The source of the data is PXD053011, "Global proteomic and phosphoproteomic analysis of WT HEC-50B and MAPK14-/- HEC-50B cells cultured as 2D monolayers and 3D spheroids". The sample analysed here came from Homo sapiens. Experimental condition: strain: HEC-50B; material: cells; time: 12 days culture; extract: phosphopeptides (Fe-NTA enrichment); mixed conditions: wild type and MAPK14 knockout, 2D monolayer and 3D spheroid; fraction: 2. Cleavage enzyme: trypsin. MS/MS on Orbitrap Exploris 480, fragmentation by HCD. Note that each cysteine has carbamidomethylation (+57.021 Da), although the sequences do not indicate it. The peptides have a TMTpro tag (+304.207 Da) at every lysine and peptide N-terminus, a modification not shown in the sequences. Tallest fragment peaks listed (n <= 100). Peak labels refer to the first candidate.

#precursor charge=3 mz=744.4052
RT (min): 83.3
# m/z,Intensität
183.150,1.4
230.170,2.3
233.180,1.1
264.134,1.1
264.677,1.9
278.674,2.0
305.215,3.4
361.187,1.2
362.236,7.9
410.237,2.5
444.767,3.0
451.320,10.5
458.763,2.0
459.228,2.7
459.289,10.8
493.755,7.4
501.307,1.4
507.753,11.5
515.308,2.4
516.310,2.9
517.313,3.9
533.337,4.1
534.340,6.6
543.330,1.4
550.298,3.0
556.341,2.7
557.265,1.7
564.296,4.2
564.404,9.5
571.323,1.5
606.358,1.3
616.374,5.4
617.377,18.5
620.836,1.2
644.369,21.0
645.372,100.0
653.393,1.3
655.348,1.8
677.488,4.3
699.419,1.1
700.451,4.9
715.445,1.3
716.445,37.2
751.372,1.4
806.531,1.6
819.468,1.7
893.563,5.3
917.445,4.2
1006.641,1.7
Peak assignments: 459.289 = b2-H3PO4 | 451.320 = y1 | 564.404 = y2 | 893.563 = y5 | 677.488 = y3 | 917.445 = b6-H3PO4 | 305.215 = cleaved tag | 556.341 = b3-H3PO4 | 557.265 = b2 | 1006.641 = y6 | 806.531 = y4 | 751.372 = b4 | 653.393 = b4-H3PO4
Likeliest peptide: AT[+79.9663]PPPS[+79.9663]PLLSELLK
Probability correct: 0.99
Other possibilities: none
Modifications: phosphorylation on T2 and phosphorylation on S6
Chemical formula: C84[13C]14H167N17[15N]4O32P2
Theoretical neutral mass: 2230.1912 Da
Share of listed intensity explained: 18%
Cleavages seen: 8 of 13
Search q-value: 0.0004
Measured neutral mass: 2230.194 Da
Stretches of unproven order: A1-T2, P5-L8